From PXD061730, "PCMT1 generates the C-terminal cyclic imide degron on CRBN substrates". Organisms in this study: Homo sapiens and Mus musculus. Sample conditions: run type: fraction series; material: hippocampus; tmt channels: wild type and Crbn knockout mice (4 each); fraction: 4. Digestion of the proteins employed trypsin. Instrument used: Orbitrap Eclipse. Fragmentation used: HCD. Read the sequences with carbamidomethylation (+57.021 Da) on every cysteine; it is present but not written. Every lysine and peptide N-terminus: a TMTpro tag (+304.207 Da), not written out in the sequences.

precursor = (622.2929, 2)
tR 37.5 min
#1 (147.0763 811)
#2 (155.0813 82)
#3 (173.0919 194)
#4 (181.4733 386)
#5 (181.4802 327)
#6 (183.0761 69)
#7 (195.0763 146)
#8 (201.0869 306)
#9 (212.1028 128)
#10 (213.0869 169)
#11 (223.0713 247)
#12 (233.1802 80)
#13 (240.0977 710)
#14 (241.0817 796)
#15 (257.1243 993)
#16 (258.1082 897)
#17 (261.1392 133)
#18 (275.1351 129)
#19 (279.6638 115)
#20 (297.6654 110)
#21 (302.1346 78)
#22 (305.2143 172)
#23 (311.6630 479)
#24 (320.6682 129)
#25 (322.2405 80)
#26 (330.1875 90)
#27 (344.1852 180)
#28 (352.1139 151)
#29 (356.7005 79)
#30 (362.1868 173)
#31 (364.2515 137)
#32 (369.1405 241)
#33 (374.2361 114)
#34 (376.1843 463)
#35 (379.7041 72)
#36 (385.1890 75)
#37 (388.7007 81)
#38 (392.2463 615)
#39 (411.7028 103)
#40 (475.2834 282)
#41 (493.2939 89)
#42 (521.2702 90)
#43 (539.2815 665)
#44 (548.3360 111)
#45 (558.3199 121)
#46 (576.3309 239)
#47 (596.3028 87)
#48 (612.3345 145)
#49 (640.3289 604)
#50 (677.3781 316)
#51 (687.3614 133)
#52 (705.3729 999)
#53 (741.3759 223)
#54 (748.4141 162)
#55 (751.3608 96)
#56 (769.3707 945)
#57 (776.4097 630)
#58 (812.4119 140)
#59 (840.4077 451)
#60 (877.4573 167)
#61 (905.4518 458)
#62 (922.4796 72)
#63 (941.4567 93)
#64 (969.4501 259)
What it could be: {"SM(ox)TEAEQQ": "99%"}
Elemental formula: C43[13C]7H83N11[15N]2O21S
Mass error: -0.8 ppm
Explained intensity: 57%
Bonds covered: 7 of 7
Neutral mass: 1242.571 Da
Termini: one end was not made by the enzyme
Residues the ladder does not order: none
Ion assignments:
147.0763 → y1+
257.1243 → y2-H2O+
258.1082 → y2-NH3+
275.1351 → y2+
302.1346 → int(TEA)
305.2143 → whole tag
364.2515 → a1+
392.2463 → b1+
475.2834 → b2-CH4SO+
521.2702 → b2-H2O+
539.2815 → b2+
576.3309 → b3-CH4SO+
612.3345 → a3+
640.3289 → b3+
705.3729 → b4-CH4SO+
741.3759 → a4+
751.3608 → b4-H2O+
769.3707 → b4+
776.4097 → b5-CH4SO+
812.4119 → a5+
840.4077 → b5+
905.4518 → b6-CH4SO+
941.4567 → a6+
969.4501 → b6+